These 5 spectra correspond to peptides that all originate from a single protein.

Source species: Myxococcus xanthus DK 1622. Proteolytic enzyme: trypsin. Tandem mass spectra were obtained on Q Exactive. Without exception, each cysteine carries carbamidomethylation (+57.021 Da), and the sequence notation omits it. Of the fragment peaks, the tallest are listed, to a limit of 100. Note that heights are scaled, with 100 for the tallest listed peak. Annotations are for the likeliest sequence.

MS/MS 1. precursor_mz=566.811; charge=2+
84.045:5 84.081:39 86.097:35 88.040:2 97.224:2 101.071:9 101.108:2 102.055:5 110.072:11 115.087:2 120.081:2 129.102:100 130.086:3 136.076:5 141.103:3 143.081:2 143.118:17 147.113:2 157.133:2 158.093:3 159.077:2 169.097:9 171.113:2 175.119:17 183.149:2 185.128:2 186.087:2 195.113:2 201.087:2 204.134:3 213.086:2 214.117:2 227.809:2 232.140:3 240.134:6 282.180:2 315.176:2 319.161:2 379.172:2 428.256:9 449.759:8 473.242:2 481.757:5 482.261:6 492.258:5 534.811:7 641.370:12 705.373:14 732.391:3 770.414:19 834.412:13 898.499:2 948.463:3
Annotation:
m/z 175.119: y1
m/z 232.140: y2
m/z 379.172: y3
m/z 492.258: y4
m/z 705.373: y6
m/z 834.412: y7
m/z 481.757: y8++
m/z 171.113: b2
m/z 428.256: b4
m/z 641.370: b6
m/z 158.093: y1-NH3
m/z 315.176: y3-CH4SO
m/z 770.414: y7-CH4SO
m/z 449.759: y8-CH4SO++
m/z 473.242: y8-NH3++
m/z 282.180: b3-NH3
m/z 143.118: a2
m/z 534.811: p-CH4SO++
m/z 84.045: imm(E-H2O)
m/z 84.081: imm(K-NH3)
m/z 86.097: imm(L/I)
m/z 101.108: imm(K)
m/z 102.055: imm(E)
m/z 482.261: y8++ isotope
Peptide call: GLKENVIM(+15.99)GR (99%)

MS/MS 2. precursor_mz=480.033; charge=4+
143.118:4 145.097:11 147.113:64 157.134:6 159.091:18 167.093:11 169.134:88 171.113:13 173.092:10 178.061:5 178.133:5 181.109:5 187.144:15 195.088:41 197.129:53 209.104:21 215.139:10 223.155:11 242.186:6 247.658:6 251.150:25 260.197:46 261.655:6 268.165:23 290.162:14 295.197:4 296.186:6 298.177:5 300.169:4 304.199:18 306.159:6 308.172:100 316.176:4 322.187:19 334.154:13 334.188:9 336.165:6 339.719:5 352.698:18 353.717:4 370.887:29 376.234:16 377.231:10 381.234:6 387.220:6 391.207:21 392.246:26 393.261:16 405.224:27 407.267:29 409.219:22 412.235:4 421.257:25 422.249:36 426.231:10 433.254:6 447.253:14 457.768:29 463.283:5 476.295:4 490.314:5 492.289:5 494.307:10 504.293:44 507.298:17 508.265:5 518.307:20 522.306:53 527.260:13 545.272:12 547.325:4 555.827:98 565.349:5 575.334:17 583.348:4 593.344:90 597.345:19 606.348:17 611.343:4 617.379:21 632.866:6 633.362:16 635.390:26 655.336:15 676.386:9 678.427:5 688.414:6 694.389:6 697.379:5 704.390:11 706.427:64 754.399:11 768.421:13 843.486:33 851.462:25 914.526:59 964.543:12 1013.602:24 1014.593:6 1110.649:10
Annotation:
m/z 147.113: y1
m/z 260.197: y2
m/z 407.267: y3
m/z 593.344: y4
m/z 843.486: y6
m/z 422.249: y6++
m/z 914.526: y7
m/z 457.768: y7++
m/z 1013.602: y8
m/z 507.298: y8++
m/z 1110.649: y9
m/z 555.827: y9++
m/z 370.887: y9+++
m/z 171.113: b2
m/z 308.172: b3
m/z 421.257: b4
m/z 522.306: b5
m/z 261.655: b5++
m/z 635.390: b6
m/z 706.427: b7
m/z 353.717: b7++
m/z 606.348: b12++
m/z 504.293: b14+++
m/z 242.186: y2-H2O
m/z 575.334: y4-H2O
m/z 632.866: y11-H2O++
m/z 633.362: y11-NH3++
m/z 290.162: b3-H2O
m/z 617.379: b6-H2O
m/z 688.414: b7-H2O
m/z 597.345: b12-H2O++
m/z 143.118: a2
m/z 393.261: a4
m/z 494.307: a5
m/z 678.427: a7
m/z 145.097: internal AT-CO
m/z 167.093: internal GH-CO
m/z 169.134: internal PV-CO
m/z 173.092: internal AT
m/z 181.109: internal AH-CO
m/z 187.144: internal IT-CO
m/z 195.088: internal GH
m/z 197.129: internal PV
m/z 209.104: internal AH
m/z 215.139: internal IT
m/z 223.155: internal HI-CO
m/z 251.150: internal HI
m/z 268.165: internal PVA
m/z 298.177: internal TPV
m/z 300.169: internal IW
m/z 306.159: internal WF-CO
m/z 322.187: internal AHI
m/z 334.154: internal WF
m/z 405.224: internal PVAH
m/z 409.219: internal GHIT
m/z 508.265: internal AHIW
m/z 518.307: internal PVAHI
m/z 704.390: internal PVAHIW
m/z 159.091: imm(W)
Peptide call: LGHITLATPVAHIWFLK (99%)

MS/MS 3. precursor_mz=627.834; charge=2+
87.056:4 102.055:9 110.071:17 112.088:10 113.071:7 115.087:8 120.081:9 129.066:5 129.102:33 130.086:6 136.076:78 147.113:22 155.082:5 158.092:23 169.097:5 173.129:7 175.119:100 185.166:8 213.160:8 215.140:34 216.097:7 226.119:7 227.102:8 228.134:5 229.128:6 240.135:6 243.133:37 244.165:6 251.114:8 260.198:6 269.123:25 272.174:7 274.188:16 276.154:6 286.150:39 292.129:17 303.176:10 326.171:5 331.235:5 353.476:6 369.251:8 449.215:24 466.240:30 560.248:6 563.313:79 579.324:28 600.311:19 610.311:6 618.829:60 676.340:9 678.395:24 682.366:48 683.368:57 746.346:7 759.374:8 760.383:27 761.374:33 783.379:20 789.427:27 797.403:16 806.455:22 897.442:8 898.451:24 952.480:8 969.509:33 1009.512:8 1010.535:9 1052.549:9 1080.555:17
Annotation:
m/z 175.119: y1
m/z 303.176: y3
m/z 466.240: y4
m/z 579.324: y5
m/z 678.395: y6
m/z 806.455: y7
m/z 969.509: y8
m/z 563.313: y9++
m/z 286.150: b2
m/z 449.215: b3
m/z 676.340: b5
m/z 789.427: b6
m/z 952.480: b7
m/z 1009.512: b8
m/z 1080.555: b9
m/z 158.092: y1-NH3
m/z 229.128: y2-NH3
m/z 269.123: b2-NH3
m/z 560.248: b4-NH3
m/z 102.055: a1
m/z 1052.549: a9
m/z 618.829: p-H2O++
m/z 129.066: internal GA
m/z 185.166: internal VI-CO
m/z 213.160: internal VI
m/z 228.134: internal QV
m/z 292.129: internal YQ
m/z 112.088: imm(R-NH3)
m/z 136.076: imm(Y)
Peptide call: ERYQVIYGAR (99%)

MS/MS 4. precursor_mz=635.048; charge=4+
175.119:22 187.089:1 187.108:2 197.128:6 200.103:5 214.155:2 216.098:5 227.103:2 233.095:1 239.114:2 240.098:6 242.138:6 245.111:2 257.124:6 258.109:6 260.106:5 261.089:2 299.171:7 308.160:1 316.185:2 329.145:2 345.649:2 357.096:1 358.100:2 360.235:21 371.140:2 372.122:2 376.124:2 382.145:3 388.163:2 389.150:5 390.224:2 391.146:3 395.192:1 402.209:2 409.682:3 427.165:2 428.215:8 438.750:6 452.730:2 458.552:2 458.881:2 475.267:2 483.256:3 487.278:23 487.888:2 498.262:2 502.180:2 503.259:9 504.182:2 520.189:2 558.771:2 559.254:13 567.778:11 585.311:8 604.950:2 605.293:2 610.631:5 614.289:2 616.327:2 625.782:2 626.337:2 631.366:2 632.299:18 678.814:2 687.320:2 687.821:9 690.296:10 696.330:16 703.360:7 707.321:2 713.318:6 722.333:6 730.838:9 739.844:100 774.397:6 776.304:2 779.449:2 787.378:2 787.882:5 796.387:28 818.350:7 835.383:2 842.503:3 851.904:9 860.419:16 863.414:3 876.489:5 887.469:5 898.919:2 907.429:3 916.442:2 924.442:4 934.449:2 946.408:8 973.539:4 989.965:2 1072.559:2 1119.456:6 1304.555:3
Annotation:
m/z 175.119: y1
m/z 360.235: y3
m/z 475.267: y4
m/z 631.366: y5
m/z 316.185: y5++
m/z 402.209: y7++
m/z 452.730: y8++
m/z 503.259: y9++
m/z 567.778: y10++
m/z 632.299: y11++
m/z 696.330: y12++
m/z 739.844: y13++
m/z 796.387: y14++
m/z 860.419: y15++
m/z 924.442: y16++
m/z 989.965: y17++
m/z 299.171: b3
m/z 428.215: b4
m/z 559.254: b5
m/z 690.296: b6
m/z 818.350: b7
m/z 946.408: b8
m/z 558.771: y10-H2O++
m/z 687.320: y12-H2O++
m/z 687.821: y12-NH3++
m/z 730.838: y13-H2O++
m/z 787.378: y14-H2O++
m/z 787.882: y14-NH3++
m/z 851.904: y15-NH3++
m/z 200.103: internal AQ
m/z 216.098: internal SQ
m/z 233.095: internal EM-CO
m/z 240.098: internal QE-H2O
m/z 257.124: internal QQ
m/z 258.109: internal QE
m/z 260.106: internal MQ
m/z 261.089: internal EM
m/z 329.145: internal AQE
m/z 371.140: internal QEM-H2O
m/z 388.163: internal MQQ
m/z 389.150: internal QEM
m/z 391.146: internal MMQ
m/z 520.189: internal QEMM
Peptide call: VAQEMMQQISQEETTGDRDGKR (99%)

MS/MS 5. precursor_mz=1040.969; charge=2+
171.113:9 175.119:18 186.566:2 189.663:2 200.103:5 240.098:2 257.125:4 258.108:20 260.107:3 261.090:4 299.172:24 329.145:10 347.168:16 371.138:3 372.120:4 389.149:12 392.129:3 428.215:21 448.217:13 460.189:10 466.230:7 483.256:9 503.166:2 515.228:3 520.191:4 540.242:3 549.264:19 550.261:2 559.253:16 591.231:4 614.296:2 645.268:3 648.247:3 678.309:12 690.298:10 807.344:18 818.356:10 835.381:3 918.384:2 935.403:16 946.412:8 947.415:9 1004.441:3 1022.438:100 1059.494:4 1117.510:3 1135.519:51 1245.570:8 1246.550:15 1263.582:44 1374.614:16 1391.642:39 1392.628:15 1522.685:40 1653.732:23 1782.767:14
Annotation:
m/z 175.119: y1
m/z 347.168: y3
m/z 448.217: y4
m/z 549.264: y5
m/z 678.309: y6
m/z 807.344: y7
m/z 935.403: y8
m/z 1022.438: y9
m/z 1135.519: y10
m/z 1263.582: y11
m/z 1391.642: y12
m/z 1522.685: y13
m/z 1653.732: y14
m/z 1782.767: y15
m/z 171.113: b2
m/z 299.172: b3
m/z 428.215: b4
m/z 559.253: b5
m/z 690.298: b6
m/z 818.356: b7
m/z 946.412: b8
m/z 1059.494: b9
m/z 918.384: y8-NH3
m/z 1004.441: y9-H2O
m/z 1117.510: y10-H2O
m/z 1245.570: y11-H2O
m/z 1246.550: y11-NH3
m/z 1374.614: y12-NH3
m/z 200.103: internal AQ
m/z 240.098: internal QE-H2O
m/z 257.125: internal QQ
m/z 258.108: internal QE
m/z 260.107: internal MQ
m/z 261.090: internal EM
m/z 329.145: internal AQE
m/z 371.138: internal QEM-H2O
m/z 389.149: internal QEM
m/z 392.129: internal EMM
m/z 460.189: internal AQEM
m/z 520.191: internal QEMM
m/z 947.415: b8 isotope
Peptide call: VAQEMMQQISQEETTGDR (99%)

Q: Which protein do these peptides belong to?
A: DNA-directed RNA polymerase subunit beta' (rpoC, Q1D7U2).

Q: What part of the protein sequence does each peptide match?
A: LGHITLATPVAHIWFLK (102-118), VAQEMMQQISQEETTGDR (681-698), VAQEMMQQISQEETTGDRDGKR (681-702), ERYQVIYGAR (984-993), GLKENVIMGR (1337-1346).

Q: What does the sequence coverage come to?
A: 59/1403 residues (4%).